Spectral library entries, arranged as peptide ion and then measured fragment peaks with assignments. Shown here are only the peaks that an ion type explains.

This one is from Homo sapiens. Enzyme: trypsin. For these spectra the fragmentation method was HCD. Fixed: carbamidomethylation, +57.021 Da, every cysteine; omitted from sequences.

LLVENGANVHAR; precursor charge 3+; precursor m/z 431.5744
102.06	23	Imm-E
110.07	30	Imm-H
175.12	33	y(1)+
185.17	22	internal LV-CO
199.18	100	a(2)+
201.12	97	internal VE-CO
213.16	10	internal LV
227.18	50	b(2)+
229.12	36	internal VE
246.16	19	y(2)+
383.22	39	y(3)+
419.72	11	y(8)++
475.23	22	y(9)-H2O++
482.29	20	y(4)+
596.33	30	y(5)+
667.36	13	y(6)+
724.39	30	y(7)+
821.41	10	y(8)-NH3+
838.43	49	y(8)+
967.48	22	y(9)+
How sure: 99%

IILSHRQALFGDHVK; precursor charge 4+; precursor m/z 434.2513
110.07	76	Imm-H
120.08	42	Imm-F
129.10	64	y(1)-H2O+
130.09	51	y(1)-NH3+
147.11	93	y(1)+
199.18	100	a(2)+
227.18	32	b(2)+
296.16	26	y(8)+++
383.24	13	y(3)+
436.57	14	y(11)+++
503.28	19	y(13)+++
654.35	18	y(11)++
667.37	51	b(12)-H2O++
697.87	50	y(12)++
702.36	27	y(6)+
How sure: 99%